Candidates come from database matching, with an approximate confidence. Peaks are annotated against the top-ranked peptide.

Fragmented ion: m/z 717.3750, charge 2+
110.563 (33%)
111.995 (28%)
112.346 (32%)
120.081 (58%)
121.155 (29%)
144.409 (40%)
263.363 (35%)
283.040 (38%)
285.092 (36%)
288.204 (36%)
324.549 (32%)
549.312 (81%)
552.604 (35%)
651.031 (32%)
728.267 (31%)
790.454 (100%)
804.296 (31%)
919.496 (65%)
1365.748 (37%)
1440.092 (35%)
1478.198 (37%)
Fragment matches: y2 (288.204) | y4 (549.312) | y6 (790.454) | y7 (919.496) | imm F (120.081)
Candidate sequences: {"EGLSQEQINFIR": "90%"}
Mods: none
Calculated mass: 1432.7310 Da
Precursor error: +3.1 ppm
Explained intensity: 39%
Backbone bonds with an ion: 4 of 11
Protein's organism: Sparus aurata

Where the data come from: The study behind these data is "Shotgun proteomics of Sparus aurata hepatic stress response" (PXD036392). The sample comes from Sparus aurata. Recorded for this sample: material: liver; trial: overcrowding; time: 54 days. Digestion protease: trypsin. The instrument used was Q Exactive.